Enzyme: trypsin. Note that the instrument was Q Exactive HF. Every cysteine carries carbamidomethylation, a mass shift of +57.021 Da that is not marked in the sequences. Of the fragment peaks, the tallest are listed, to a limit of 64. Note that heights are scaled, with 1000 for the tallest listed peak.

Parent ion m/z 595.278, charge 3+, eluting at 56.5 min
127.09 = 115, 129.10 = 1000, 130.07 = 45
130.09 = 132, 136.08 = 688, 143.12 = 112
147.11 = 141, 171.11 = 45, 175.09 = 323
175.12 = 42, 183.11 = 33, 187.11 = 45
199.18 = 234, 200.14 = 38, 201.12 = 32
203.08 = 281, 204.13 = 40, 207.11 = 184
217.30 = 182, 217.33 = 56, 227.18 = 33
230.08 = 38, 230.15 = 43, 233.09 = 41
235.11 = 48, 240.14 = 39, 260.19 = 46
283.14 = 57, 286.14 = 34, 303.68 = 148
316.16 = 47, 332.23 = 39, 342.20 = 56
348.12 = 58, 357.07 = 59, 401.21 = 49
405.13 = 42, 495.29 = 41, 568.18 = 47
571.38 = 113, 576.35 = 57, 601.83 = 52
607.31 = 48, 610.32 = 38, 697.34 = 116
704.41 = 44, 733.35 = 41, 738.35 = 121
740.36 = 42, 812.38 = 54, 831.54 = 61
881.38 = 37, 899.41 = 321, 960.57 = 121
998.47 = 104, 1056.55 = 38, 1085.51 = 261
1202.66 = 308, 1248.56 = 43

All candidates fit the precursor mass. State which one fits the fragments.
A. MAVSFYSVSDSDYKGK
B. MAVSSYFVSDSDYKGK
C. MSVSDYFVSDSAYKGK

Answer: A
The matched b and y ions number 12 for A, 10 for B and 4 for C.

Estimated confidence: confident
Interpreted peaks:
mz,ion
129.10,y1-H2O+
130.09,y1-NH3+
136.08,imm(Y)
143.12,internal AV-CO
147.11,y1+
171.11,internal AV
175.09,a2+
187.11,y2-NH3+
203.08,b2+
204.13,y2+
207.11,internal SF-CO
235.11,internal SF
332.23,y3+
405.13,internal SDSD
495.29,y4+
610.32,y5+
697.34,y6+
812.38,y7+
881.38,y8-H2O+
899.41,y8+
998.47,y9+
1085.51,y10+
1248.56,y11+
Probable co-eluting peptide: LLDIKPSSNLQGMIKK, 3+, precursor 595.68. Ions: b2+ 227.18, b3+ 342.20, y5+ 576.35, y6+ 704.41, y11+ 1202.66